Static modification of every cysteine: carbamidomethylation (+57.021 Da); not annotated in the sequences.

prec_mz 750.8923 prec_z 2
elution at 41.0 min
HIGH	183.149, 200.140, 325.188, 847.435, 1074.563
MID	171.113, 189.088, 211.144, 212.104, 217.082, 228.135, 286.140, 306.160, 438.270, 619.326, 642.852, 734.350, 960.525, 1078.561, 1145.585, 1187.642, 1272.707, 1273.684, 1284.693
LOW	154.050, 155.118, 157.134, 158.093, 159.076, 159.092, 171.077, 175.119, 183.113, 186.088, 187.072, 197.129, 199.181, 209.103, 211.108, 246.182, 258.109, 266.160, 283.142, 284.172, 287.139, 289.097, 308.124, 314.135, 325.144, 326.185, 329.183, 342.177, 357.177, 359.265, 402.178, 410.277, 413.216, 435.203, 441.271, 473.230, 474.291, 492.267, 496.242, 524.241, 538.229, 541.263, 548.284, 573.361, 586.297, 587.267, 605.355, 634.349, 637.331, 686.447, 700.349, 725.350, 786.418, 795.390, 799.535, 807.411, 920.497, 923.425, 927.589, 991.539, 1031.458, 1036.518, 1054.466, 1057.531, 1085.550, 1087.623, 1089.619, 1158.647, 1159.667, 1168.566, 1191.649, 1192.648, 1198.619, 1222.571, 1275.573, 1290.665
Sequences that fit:
  SEPINIIDALEMR (confidence 99%)
Bond coverage: 11 of 12
Precursor neutral mass: 1499.770 Da
Peptide ends: one end was not made by the enzyme
Residues the ladder does not order: S1-E2
Identified fragments: y(1) 175.119; y(2) 306.160; y(3) 435.203; y(4) 548.284; y(5) 619.326; y(6) 734.350; y(7) 847.435; y(8) 960.525; y(9) 1074.563; y(10) 1187.642; y(11) 1284.693; y(11)^2 642.852; b(2) 217.082; b(3) 314.135; b(5) 541.263; y(1)-NH3 158.093; y(9)-NH3 1057.531; b(5)-NH3 524.241; a(2) 189.088; a(3) 286.140; int. PIN 325.188; int. PINI 438.270

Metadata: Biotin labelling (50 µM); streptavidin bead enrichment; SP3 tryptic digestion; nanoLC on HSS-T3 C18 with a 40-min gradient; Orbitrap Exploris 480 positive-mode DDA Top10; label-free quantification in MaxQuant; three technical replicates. Experimental condition: organism: Plasmodium falciparum; strain: NF54; extract: streptavidin pull-down of biotinylated proteins; method: nanoLC-MS/MS Orbitrap Exploris 480 DDA positive mode. The enzyme used for digestion was trypsin. Fragmentation mode: HCD.